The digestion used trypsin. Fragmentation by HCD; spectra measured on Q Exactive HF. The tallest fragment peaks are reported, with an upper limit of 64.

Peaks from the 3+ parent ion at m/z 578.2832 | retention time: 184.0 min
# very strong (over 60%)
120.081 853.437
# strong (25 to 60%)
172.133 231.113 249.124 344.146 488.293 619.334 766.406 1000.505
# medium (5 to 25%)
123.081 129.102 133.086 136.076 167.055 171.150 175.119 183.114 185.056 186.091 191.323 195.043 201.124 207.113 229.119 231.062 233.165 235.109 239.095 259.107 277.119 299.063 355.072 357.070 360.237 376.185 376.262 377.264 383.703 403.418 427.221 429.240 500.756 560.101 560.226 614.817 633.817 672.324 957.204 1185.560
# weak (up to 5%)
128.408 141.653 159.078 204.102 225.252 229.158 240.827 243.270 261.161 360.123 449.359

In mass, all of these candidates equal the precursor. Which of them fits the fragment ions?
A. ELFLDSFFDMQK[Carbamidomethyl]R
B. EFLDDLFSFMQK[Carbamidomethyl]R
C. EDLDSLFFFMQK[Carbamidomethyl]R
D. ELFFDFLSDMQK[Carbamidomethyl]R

B, sequence EFLDDLFSFMQK[Carbamidomethyl]R. b and y ions matched: 5 for A, 13 for B, 7 for C and 5 for D.

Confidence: strong, 90%
Peak identities: 120.08 Imm-F | 175.12 y1 | 201.12 int LD-CO | 207.11 int FS-CO | 229.12 int LD | 231.06 int DD | 233.17 int FL-CO | 235.11 int FS | 249.12 a2 | 259.11 b2-H2O | 261.16 int FL | 277.12 b2 | 344.15 int LDD | 360.24 y2 | 376.19 int FLD | 383.70 y5++ | 427.22 y6++ | 488.29 y3 | 500.76 y7++ | 614.82 y9++ | 619.33 y4 | 672.32 y10++ | 766.41 y5 | 853.44 y6 | 1000.51 y7